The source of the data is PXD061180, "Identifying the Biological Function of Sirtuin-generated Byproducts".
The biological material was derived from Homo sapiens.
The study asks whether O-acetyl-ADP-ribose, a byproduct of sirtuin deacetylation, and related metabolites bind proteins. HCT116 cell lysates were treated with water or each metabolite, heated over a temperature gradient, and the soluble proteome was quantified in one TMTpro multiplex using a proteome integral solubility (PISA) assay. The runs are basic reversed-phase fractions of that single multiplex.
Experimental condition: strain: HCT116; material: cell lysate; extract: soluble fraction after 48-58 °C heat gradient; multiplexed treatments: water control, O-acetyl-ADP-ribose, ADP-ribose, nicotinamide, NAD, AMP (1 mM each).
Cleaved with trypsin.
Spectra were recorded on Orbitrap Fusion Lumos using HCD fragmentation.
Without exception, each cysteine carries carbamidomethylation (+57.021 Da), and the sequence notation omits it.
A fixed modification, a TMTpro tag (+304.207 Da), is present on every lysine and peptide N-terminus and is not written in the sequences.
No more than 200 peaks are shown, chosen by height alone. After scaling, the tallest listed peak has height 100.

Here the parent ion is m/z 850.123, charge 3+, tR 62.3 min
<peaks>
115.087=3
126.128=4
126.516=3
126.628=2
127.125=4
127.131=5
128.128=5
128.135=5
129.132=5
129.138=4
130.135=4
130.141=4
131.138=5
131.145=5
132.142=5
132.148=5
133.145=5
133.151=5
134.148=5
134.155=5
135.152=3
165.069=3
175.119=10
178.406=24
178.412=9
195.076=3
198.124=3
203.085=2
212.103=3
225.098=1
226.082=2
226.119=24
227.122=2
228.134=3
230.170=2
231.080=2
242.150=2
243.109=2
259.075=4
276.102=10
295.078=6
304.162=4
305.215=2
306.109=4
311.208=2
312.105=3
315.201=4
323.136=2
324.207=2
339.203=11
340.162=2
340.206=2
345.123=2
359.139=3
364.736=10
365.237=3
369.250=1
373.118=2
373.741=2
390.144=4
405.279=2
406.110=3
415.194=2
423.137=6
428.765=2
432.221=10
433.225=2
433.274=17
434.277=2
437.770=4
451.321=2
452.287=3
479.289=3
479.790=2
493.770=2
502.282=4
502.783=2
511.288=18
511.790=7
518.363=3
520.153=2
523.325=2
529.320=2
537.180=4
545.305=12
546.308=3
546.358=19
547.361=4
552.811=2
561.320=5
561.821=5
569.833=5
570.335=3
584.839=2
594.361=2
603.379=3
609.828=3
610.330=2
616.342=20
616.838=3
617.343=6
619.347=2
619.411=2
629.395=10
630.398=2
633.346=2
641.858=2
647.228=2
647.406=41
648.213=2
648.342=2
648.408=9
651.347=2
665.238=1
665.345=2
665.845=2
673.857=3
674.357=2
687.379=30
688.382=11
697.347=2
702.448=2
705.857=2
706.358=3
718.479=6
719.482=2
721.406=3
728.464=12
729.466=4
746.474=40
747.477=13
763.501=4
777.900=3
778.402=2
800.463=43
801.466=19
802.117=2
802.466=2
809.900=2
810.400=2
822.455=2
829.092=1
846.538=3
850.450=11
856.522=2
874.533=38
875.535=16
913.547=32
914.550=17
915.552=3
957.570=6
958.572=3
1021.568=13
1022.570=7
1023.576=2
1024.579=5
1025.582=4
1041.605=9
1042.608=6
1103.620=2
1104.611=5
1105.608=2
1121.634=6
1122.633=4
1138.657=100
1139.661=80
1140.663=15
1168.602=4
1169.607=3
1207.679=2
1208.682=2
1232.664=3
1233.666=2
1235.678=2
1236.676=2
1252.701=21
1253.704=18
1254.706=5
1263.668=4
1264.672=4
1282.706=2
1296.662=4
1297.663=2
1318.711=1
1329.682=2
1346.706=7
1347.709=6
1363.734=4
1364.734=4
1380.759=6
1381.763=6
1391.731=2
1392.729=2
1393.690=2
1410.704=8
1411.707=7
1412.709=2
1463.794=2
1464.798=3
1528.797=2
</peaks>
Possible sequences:
1) QLTVQM(+15.99)M(+15.99)QNPQILAALQER (0.99)
Modified residues: oxidation on M6 and oxidation on M7; Formula: C102[13C]7H187N29[15N]2O34S2; Theoretical neutral mass: 2547.3474 Da
Fragment annotation: 126.128 [reporter ion]; 127.125 [reporter ion]; 127.131 [reporter ion]; 128.128 [reporter ion]; 128.135 [reporter ion]; 129.132 [reporter ion]; 129.138 [reporter ion]; 130.135 [reporter ion]; 130.141 [reporter ion]; 131.138 [reporter ion]; 131.145 [reporter ion]; 132.142 [reporter ion]; 132.148 [reporter ion]; 133.145 [reporter ion]; 133.151 [reporter ion]; 134.148 [reporter ion]; 134.155 [reporter ion]; 135.152 [reporter ion]; 175.119 [y1]; 198.124 [internal PQ-CO]; 212.103 [internal NP]; 226.119 [internal PQ]; 227.122 [internal PQ iso1]; 228.134 [internal VQ]; 242.150 [internal QI]; 243.109 [internal QN]; 276.102 [internal QM(+15.99)]; 295.078 [internal M(+15.99)M(+15.99)]; 304.162 [y2]; 305.215 [cleaved tag]; 339.203 [internal PQI]; 340.162 [internal QNP]; 340.206 [internal PQI iso1]; 369.250 [internal ILAA]; 390.144 [internal M(+15.99)QN]; 405.279 [a1]; 415.194 [y3-NH3]; 423.137 [internal QM(+15.99)M(+15.99)]; 432.221 [y3]; 433.225 [y3 iso1]; 433.274 [b1]; 434.277 [b1 iso1]; 452.287 [internal PQIL]; 518.363 [a2]; 523.325 [internal PQILA]; 537.180 [internal M(+15.99)M(+15.99)QN]; 545.305 [y4]; 546.308 [y4 iso1]; 546.358 [b2]; 547.361 [b2 iso1]; 561.320 [y10-NH3^2]; 561.821 [y10-NH3^2 iso1]; 569.833 [y10^2]; 570.335 [y10^2 iso1]; 594.361 [internal PQILAA]; 616.342 [y5]; 617.343 [y5 iso1]; 619.411 [a3]; 629.395 [b3-H2O]; 630.398 [b3-H2O iso1]; 647.406 [b3]; 648.408 [b3 iso1]; 687.379 [y6]; 688.382 [y6 iso1]; 718.479 [a4]; 719.482 [a4 iso1]; 728.464 [b4-H2O]; 729.466 [b4-H2O iso1]; 746.474 [b4]; 747.477 [b4 iso1]; 800.463 [y7]; 801.466 [y7 iso1]; 802.466 [y7 iso2]; 846.538 [a5]; 856.522 [b5-H2O]; 874.533 [b5]; 875.535 [b5 iso1]; 913.547 [y8]; 914.550 [y8 iso1]; 915.552 [y8 iso2]; 957.570 [b6-CH4SO]; 958.572 [b6-CH4SO iso1]; 1021.568 [b6]; 1022.570 [b6 iso1]; 1023.576 [b6 iso2]; 1024.579 [y9-NH3]; 1025.582 [y9-NH3 iso1]; 1041.605 [y9]; 1042.608 [y9 iso1]; 1104.611 [b7-CH4SO]; 1105.608 [b7-CH4SO iso1]; 1121.634 [y10-NH3]; 1122.633 [y10-NH3 iso1]; 1138.657 [y10]; 1139.661 [y10 iso1]; 1140.663 [y10 iso2]; 1168.602 [b7]; 1169.607 [b7 iso1]; 1232.664 [b8-CH4SO]; 1233.666 [b8-CH4SO iso1]; 1235.678 [y11-NH3]; 1236.676 [y11-NH3 iso1]; 1252.701 [y11]; 1253.704 [y11 iso1]; 1254.706 [y11 iso2]; 1296.662 [b8]; 1297.663 [b8 iso1]; 1346.706 [b9-CH4SO]; 1347.709 [b9-CH4SO iso1]; 1363.734 [y12-NH3]; 1364.734 [y12-NH3 iso1]; 1380.759 [y12]; 1381.763 [y12 iso1]; 1393.690 [b9-NH3]; 1410.704 [b9]; 1411.707 [b9 iso1]; 1412.709 [b9 iso2]; 1463.794 [y13-CH4SO]; 1464.798 [y13-CH4SO iso1]